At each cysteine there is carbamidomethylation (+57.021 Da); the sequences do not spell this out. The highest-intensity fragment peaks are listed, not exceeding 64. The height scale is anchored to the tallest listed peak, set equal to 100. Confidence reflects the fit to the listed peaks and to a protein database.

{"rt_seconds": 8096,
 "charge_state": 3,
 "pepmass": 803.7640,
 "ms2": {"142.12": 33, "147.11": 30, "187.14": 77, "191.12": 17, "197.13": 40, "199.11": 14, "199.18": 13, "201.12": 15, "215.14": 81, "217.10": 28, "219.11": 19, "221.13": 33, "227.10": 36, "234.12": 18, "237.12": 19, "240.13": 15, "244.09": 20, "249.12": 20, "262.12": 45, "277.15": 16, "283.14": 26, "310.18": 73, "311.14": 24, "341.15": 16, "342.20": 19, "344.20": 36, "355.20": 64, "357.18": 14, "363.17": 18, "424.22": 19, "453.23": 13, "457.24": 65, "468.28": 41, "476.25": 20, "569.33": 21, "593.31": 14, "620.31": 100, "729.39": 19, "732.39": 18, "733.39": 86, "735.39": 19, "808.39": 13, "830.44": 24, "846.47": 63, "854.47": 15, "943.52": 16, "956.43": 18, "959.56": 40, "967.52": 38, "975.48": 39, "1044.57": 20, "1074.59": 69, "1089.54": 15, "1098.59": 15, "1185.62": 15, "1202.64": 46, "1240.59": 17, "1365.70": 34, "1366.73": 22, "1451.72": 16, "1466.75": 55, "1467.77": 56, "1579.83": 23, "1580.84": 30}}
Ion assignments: 147.11 is y1+, 310.18 is y2+, 457.24 is y3+, 620.31 is y4+, 733.39 is y5+, 846.47 is y6+, 959.56 is y7+, 1074.59 is y8+, 1202.64 is y9+, 1365.70 is y10+, 1466.75 is y11+, 1579.83 is y12+, 854.47 is y13++, 967.52 is y15++, 215.14 is b2+, 476.25 is b4+, 830.44 is b7+, 943.52 is b8+, 1044.57 is b9+, 1185.62 is y9-NH3+, 593.31 is y9-NH3++, 197.13 is b2-H2O+, 344.20 is b3-H2O+, 187.14 is a2+, 199.11 is internal PE-CO, 221.13 is internal TF-CO, 227.10 is internal PE, 234.12 is internal FN-CO, 244.09 is internal QD, 249.12 is internal TF, 262.12 is internal FN, 277.15 is internal LY, 283.14 is internal YF-CO, 311.14 is internal YF, 341.15 is internal NPE, 342.20 is internal DLL, 355.20 is internal PEK, 357.18 is internal QDL, 363.17 is internal TFN, 424.22 is internal LYF, 468.28 is internal PEKI, 569.33 is internal PEKIT, 732.39 is internal PEKITY, 1467.77 is y11+ 13C, 1580.84 is y12+ 13C
Rank 1: ITFNPEKITYQDLLLYFYK
Confidence: almost certain
Other contenders: nothing close
PTMs: none
Chemical formula: C118H173N23O31
Calculated monoisotopic mass: 2408.2668 Da
Mass error: +1.4 ppm
Bond coverage: 15 of 18
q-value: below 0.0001
Protein: Peptide methionine sulfoxide reductase MsrA (msrA, Q6MP12)
Location: 92-110
Protein's organism: Bdellovibrio bacteriovorus
Neutral mass: 2408.270 Da

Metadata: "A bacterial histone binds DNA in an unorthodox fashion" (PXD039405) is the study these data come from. Sample details: organism: Bdellovibrio bacteriovorus; material: cells; extract: whole cell extract; method: Q Exactive, HCD, 120 min gradient. enzyme=trypsin. Precursor fragmentation: HCD.